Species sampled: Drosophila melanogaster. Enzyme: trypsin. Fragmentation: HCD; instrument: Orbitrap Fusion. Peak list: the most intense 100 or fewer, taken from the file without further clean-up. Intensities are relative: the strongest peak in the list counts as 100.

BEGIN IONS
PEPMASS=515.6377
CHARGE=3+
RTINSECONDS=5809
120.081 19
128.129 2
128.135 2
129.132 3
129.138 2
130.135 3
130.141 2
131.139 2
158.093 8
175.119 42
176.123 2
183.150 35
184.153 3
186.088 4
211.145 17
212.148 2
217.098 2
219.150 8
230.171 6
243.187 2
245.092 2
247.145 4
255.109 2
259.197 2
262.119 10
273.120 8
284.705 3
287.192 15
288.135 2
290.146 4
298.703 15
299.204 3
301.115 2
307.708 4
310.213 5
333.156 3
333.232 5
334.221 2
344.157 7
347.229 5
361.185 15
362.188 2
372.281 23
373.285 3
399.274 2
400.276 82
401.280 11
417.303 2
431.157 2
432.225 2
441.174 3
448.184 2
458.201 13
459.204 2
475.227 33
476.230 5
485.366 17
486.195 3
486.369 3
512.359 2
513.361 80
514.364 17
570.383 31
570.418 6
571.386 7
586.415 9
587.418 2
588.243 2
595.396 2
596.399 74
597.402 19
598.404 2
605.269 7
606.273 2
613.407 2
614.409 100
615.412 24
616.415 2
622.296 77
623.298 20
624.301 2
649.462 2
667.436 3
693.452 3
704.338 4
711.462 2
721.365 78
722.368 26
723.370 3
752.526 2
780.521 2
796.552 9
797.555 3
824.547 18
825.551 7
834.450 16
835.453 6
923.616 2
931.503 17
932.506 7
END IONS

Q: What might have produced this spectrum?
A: [TMT6plex]-GLITPIVFNADR
Certainty: 99%

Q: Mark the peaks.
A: 120.081 immonium F, 128.129 tag reporter, 128.135 tag reporter, 129.132 tag reporter, 129.138 tag reporter, 130.135 tag reporter, 130.141 tag reporter, 131.139 tag reporter, 158.093 y1-NH3, 175.119 y1, 176.123 y1 isotope, 183.150 int. PI-CO, 184.153 int. PI-CO isotope, 186.088 int. NA, 211.145 int. PI, 212.148 int. PI isotope, 219.150 int. VF-CO, 230.171 tag ion, 247.145 int. VF, 259.197 a1, 262.119 int. FN, 273.120 y2-NH3, 287.192 b1, 290.146 y2, 301.115 int. NAD, 310.213 int. PIV, 333.156 int. FNA, 344.157 y3-NH3, 361.185 y3, 362.188 y3 isotope, 372.281 a2, 373.285 a2 isotope, 400.276 b2, 401.280 b2 isotope, 432.225 int. VFNA, 448.184 int. FNAD, 458.201 y4-NH3, 459.204 y4-NH3 isotope, 475.227 y4, 476.230 y4 isotope, 485.366 a3, 486.369 a3 isotope, 513.361 b3, 514.364 b3 isotope, 586.415 a4, 587.418 a4 isotope, 596.399 b4-H2O, 597.402 b4-H2O isotope, 598.404 b4-H2O 2nd isotope, 605.269 y5-NH3, 606.273 y5-NH3 isotope, 614.409 b4, 615.412 b4 isotope, 616.415 b4 2nd isotope, 622.296 y5, 623.298 y5 isotope, 624.301 y5 2nd isotope, 693.452 b5-H2O, 704.338 y6-NH3, 711.462 b5, 721.365 y6, 722.368 y6 isotope, 723.370 y6 2nd isotope, 796.552 a6, 797.555 a6 isotope, 824.547 b6, 825.551 b6 isotope, 834.450 y7, 835.453 y7 isotope, 923.616 b7, 931.503 y8, 932.506 y8 isotope

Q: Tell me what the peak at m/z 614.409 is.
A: At m/z 614.409 the ion is b4, which denotes the first 4 residues (GLIT), charge 1+.

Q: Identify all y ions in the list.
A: y1, y2, y3, y4, y5, y6, y7 and y8.

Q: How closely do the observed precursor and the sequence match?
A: The error is -0.8 ppm, given a calculated m/z of 515.6381.